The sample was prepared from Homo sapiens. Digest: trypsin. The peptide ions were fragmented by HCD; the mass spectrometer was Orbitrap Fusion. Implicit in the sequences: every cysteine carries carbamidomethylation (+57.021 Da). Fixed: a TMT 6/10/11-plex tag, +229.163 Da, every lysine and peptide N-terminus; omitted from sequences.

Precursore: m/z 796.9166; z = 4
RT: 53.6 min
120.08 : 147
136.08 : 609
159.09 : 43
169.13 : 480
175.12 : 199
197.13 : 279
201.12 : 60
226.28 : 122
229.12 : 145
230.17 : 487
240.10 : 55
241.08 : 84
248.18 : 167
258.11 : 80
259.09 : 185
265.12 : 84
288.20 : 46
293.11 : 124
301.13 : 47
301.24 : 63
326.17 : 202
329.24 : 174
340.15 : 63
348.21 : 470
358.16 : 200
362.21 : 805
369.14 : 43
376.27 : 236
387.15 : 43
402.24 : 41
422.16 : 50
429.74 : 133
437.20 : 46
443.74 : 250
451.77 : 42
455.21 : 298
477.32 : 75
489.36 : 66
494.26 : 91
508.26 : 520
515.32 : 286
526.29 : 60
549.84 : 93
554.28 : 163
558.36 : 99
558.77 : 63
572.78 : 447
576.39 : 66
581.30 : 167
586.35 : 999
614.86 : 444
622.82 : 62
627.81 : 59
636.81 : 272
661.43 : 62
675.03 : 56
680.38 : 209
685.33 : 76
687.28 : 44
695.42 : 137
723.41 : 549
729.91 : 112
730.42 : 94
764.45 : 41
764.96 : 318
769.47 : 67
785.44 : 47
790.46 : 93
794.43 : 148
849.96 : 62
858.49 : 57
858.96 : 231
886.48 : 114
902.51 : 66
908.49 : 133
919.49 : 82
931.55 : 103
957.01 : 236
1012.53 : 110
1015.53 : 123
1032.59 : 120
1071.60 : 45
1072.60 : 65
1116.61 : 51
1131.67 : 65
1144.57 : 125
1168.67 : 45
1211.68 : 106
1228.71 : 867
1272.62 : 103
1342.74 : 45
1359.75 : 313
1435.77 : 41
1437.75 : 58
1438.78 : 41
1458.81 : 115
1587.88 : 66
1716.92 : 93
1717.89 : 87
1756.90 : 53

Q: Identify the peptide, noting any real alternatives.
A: VWAHYEEQPVEEVMPVLEEKER (prob. 0.99)

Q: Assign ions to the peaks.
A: y1 +R at 175.12, y4 +EKE at 790.46, y5 +E at 919.49, y6 +L at 1032.59, y7 +V at 1131.67, y8 +P at 1228.71, y8^2 at 614.86, y9 +M at 1359.75, y9^2 at 680.38, y10 +V at 1458.81, y10^2 at 729.91, y11 +E at 1587.88, y11^2 at 794.43, y12 +E at 1716.92, y12^2 at 858.96, y13^2 +V at 908.49, y14^2 +P at 957.01, b1 +V at 329.24, b2 +W at 515.32, b3 +A at 586.35, b4 +H at 723.41, b4^2 at 362.21, b5 +Y at 886.48, b5^2 at 443.74, b6 +E at 1015.53, b6^2 at 508.26, b7 +E at 1144.57, b7^2 at 572.78, b8 +Q at 1272.62, b8^2 at 636.81, b9^2 +P at 685.33, y8-17 at 1211.68, y9-17 at 1342.74, y11-18^2 at 785.44, y12-18^2 at 849.96, y15-17^2 at 1012.53, b8-18^2 at 627.81, a1 at 301.24, a3 at 558.36, a4 at 695.42, a5 at 858.49, PV-28 internal at 169.13, PV internal at 197.13, VE-28 internal at 201.12, VE internal at 229.12, EQ-18 internal at 240.10, EE-18 internal at 241.08, EQ internal at 258.11, EE internal at 259.09, YE-28 internal at 265.12, YE internal at 293.11, HY internal at 301.13, PVE internal at 326.17, VEE-18 internal at 340.15, VEE internal at 358.16, EEQ-18 internal at 369.14, EEQ internal at 387.15, YEE internal at 422.16, PVEE internal at 455.21, PVEEV internal at 554.28, imm Y at 136.08, imm W at 159.09, whole tag at 230.17

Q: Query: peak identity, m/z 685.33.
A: The peak at m/z 685.33 is b9^2: the first 9 residues (VWAHYEEQP), charge 2+.

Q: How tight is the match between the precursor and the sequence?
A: m/z calculated: 796.9152. Resulting error: +1.8 ppm.

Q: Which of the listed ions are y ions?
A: y1, y4, y5, y6, y7, y8, y9, y10, y11, y12, y13 and y14.

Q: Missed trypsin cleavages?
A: 1 left uncut: after K20.